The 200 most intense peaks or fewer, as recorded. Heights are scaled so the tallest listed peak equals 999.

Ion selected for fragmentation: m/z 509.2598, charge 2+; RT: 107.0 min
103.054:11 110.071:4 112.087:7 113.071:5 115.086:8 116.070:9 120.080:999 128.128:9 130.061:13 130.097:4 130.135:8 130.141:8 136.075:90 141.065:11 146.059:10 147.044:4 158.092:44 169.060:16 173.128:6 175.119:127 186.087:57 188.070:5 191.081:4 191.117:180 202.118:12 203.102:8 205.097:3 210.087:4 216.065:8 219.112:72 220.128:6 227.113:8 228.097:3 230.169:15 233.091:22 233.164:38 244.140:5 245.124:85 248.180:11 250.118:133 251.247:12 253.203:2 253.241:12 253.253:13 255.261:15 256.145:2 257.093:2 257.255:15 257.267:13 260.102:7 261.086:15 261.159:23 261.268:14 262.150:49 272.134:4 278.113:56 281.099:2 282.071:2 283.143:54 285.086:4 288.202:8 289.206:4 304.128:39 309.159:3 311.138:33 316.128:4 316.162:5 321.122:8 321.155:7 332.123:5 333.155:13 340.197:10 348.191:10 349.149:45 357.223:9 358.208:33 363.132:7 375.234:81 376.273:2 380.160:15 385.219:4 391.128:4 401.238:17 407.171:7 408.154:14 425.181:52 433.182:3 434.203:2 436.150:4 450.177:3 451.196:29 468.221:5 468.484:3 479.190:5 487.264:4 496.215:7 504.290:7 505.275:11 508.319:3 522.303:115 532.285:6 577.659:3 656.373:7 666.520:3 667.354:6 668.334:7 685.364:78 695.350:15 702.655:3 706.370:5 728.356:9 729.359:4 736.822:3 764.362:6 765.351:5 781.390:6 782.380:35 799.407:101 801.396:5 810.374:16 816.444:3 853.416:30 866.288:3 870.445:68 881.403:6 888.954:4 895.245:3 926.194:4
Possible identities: {"FANYFLSR": "99%"}
Modified residues: none | Elemental formula: C49H68N12O12 | Theoretical neutral mass: 1016.5080 Da | Precursor error: -2.9 ppm | Explained intensity: 81% | Bond coverage: 7 of 7 | From protein: Dolichyl-diphosphooligosaccharide--protein glycosyltransferase subunit 2 (MGAL_10B046486, A0A8B6DX16) | Protein positions: 232-239 | Protein's organism: Mytilus galloprovincialis | Precursor neutral mass: 1016.505 Da
What each peak is: 112.09 [imm. R-NH3]; 120.08 [imm. F]; 128.13 [tag reporter]; 130.14 [tag reporter]; 130.14 [tag reporter]; 136.08 [imm. Y]; 158.09 [y1-NH3]; 175.12 [y1]; 186.09 [int(AN)]; 191.12 [a2]; 219.11 [b2]; 233.16 [int(FL-CO)]; 244.14 [y2-H2O]; 245.12 [y2-NH3]; 250.12 [int(NY-CO)]; 261.16 [int(FL)]; 262.15 [y2]; 278.11 [int(NY)]; 283.14 [int(YF-CO)]; 311.14 [int(YF)]; 316.13 [b3-NH3]; 333.16 [b3]; 348.19 [int(FLS)]; 349.15 [int(ANY)]; 357.22 [y3-H2O]; 358.21 [y3-NH3]; 375.23 [y3]; 425.18 [int(NYF)]; 468.22 [a4]; 479.19 [b4-NH3]; 496.22 [b4]; 504.29 [y4-H2O]; 505.28 [y4-NH3]; 522.30 [y4]; 667.35 [y5-H2O]; 668.33 [y5-NH3]; 685.36 [y5]; 781.39 [y6-H2O]; 782.38 [y6-NH3]; 799.41 [y6]; 853.42 [y7-NH3]; 870.45 [y7]

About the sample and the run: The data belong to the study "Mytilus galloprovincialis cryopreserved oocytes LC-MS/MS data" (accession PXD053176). The sample comes from Mytilus galloprovincialis. Digestion protease: trypsin. Acquisition instrument: LTQ Orbitrap Elite.